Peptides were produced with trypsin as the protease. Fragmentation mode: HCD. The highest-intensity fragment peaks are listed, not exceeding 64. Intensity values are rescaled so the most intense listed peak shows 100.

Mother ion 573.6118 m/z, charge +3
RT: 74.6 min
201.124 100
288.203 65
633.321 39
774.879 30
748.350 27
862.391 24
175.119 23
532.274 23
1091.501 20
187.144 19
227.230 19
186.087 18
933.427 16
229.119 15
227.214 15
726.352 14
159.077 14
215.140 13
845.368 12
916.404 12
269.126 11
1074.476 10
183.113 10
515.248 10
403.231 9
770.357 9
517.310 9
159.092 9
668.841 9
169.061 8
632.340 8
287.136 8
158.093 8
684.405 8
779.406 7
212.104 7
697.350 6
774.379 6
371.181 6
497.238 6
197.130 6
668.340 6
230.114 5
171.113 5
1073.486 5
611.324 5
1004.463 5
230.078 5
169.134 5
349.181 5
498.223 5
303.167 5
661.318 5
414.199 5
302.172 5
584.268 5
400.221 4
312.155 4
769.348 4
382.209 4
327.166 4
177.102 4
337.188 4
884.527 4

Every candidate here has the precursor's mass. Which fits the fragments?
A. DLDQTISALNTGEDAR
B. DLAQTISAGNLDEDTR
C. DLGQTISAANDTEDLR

C, which is DLGQTISAANDTEDLR. Looking at matched b and y ions, we get 2 for A, 4 for B and 13 for C.

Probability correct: 99%
What each peak is: y1 = 175.119 | y2 = 288.203 | y3 = 403.231 | y4 = 532.274 | y5 = 633.321 | y6 = 748.350 | y7 = 862.391 | y8 = 933.427 | y9 = 1004.463 | y10 = 1091.501 | b2 = 229.119 | b4 = 414.199 | b5 = 515.248 | y1-NH3 = 158.093 | y7-NH3 = 845.368 | y8-NH3 = 916.404 | y10-H2O = 1073.486 | y10-NH3 = 1074.476 | b5-H2O = 497.238 | b5-NH3 = 498.223 | b7-H2O = 697.350 | a2 = 201.124 | int(SA) = 159.077 | int(LG) = 171.113 | int(GQ) = 186.087 | int(TI-CO) = 187.144 | int(TI-H2O) = 197.130 | int(QT-H2O) = 212.104 | int(TI) = 215.140 | int(ND) = 230.078 | int(QT) = 230.114 | int(GQT-H2O) = 269.126 | int(GQT) = 287.136 | int(TIS) = 302.172 | int(LGQT) = 400.221